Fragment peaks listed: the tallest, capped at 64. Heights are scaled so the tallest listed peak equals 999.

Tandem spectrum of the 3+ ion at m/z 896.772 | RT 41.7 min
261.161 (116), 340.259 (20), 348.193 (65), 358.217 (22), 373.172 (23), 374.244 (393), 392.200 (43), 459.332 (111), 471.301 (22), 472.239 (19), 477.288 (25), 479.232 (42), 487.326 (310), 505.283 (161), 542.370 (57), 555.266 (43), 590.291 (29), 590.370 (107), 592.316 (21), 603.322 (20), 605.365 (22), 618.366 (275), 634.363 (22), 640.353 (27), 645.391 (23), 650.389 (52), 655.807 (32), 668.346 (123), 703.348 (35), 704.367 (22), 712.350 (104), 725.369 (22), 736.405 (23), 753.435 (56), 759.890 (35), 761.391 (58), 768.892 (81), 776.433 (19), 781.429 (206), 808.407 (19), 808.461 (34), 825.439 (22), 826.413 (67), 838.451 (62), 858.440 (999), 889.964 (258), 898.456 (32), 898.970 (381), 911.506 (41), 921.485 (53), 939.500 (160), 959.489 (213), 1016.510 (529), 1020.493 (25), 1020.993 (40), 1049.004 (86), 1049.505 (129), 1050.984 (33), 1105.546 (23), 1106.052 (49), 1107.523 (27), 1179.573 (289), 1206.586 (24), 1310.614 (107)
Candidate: LYAMIGPEGEQHWAIADFTSINPK [fairly confident]
Mods: none
Monoisotopic mass: 2687.3054 Da
Share of listed intensity explained: 8%
Backbone bonds with an ion: 5 of 23
Neutral mass: 2687.294 Da
Annotation:
1049.505,y19++ 13C
1049.004,y19++
348.193,b3+
1106.052,y20++ 13C
479.232,b4+
1020.993,y18++ 13C
1020.493,y18++
1206.586,y22++
1105.546,y20++
592.316,b5+

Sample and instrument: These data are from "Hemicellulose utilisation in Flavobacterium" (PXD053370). The sample analysed here came from Flavobacterium sp. F52. Recorded for this sample: strain: DSM2064 (UW101); material: whole cells; medium: minimal A medium with xyloglucan. The digestion used trypsin. Measurements were performed with Orbitrap Fusion as the instrument.